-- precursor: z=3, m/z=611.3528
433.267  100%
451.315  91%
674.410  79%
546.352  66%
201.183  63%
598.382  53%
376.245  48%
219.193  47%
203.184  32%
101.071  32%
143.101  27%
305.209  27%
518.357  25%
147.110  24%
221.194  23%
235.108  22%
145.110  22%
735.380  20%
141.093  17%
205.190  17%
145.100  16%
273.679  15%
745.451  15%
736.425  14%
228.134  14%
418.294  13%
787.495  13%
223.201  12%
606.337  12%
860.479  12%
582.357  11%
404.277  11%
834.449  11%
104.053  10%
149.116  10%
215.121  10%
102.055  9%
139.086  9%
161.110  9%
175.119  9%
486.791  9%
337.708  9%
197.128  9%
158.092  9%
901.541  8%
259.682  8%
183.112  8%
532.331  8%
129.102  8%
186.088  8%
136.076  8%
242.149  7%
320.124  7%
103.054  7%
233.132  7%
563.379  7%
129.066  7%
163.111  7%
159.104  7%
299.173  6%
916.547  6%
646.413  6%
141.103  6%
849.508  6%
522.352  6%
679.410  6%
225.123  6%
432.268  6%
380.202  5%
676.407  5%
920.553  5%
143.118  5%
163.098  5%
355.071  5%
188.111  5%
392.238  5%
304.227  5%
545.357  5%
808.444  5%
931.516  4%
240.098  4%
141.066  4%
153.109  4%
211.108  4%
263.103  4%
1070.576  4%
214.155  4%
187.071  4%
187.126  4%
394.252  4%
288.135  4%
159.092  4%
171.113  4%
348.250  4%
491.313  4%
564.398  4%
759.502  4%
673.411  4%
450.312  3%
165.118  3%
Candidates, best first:
1. (itraq8)-AGIQLNAN(deam)FFK(itraq8) [99%]
Mass error: -4.8 ppm; Cleavages seen: 10 of 10; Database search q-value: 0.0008; From protein: Glyceraldehyde-3-phosphate dehydrogenase (MAE_34890, B0JMM6); Species: Microcystis aeruginosa; Measured neutral mass: 1831.037 Da; Order not fixed by the main ion series: none
Matched peaks:
433.267 → b2+
451.315 → y1+
674.410 → b4+
546.352 → b3+
598.382 → y2+
376.245 → b1+
101.071 → Q immonium
305.209 → whole tag
518.357 → a3+
745.451 → y3+
787.495 → b5+
860.479 → y4+
901.541 → b6+
646.413 → a4+
931.516 → y5+
1070.576 → b8-NH3+
348.250 → a1+
759.502 → a5+

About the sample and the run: Species of origin: Microcystis aeruginosa. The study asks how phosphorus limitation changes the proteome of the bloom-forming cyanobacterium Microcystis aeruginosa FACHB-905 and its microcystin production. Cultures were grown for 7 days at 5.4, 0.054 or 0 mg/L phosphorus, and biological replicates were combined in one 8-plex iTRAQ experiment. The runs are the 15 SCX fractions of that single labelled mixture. Cells ground in liquid nitrogen, TCA/acetone precipitation, SDT lysis, FASP trypsin digestion, 8-plex iTRAQ labelling, pooled, SCX fractionation into 15 fractions, C18 nanoLC-MS/MS (60 min) on Q Exactive, positive mode, top-10 HCD. The protease used was trypsin. Fragmentation was carried out by HCD, with Q Exactive HF as the instrument.